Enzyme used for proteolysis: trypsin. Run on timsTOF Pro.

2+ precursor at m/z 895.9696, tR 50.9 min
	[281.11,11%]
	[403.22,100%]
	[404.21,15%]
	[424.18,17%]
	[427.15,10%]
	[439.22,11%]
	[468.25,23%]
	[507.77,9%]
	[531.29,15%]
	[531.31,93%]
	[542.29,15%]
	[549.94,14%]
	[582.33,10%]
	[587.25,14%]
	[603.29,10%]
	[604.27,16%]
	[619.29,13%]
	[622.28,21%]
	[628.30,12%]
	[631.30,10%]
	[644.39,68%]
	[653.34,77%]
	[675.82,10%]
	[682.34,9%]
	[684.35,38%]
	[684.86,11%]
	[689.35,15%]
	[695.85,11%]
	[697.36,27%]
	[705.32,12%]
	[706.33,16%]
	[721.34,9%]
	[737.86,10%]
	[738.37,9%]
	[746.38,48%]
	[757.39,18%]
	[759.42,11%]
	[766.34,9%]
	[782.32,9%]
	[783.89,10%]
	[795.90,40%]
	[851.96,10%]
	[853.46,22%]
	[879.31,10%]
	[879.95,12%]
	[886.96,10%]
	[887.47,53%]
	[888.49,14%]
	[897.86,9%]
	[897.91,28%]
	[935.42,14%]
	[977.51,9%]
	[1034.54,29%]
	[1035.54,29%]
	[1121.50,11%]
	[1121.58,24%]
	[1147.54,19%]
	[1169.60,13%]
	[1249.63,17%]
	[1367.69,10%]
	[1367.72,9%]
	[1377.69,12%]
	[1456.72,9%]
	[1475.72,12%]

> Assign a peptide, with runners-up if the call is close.
SLVNQQSFQDIKPMR, firm, 99%

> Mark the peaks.
y3 at 403.22 | y4 at 531.31 | y5 at 644.39 | y6 at 759.42 | y7 at 887.47 | y8 at 1034.54 | y9 at 1121.58 | y10 at 1249.63 | y11 at 1377.69 | y11²⁺ at 689.35 | y12²⁺ at 746.38 | y13²⁺ at 795.90 | b5 at 542.29 | b7 at 757.39 | b10 at 1147.54 | y12-NH3²⁺ at 737.86 | b6-NH3 at 653.34 | parent-H2O²⁺ at 886.96 | y8 iso1 at 1035.54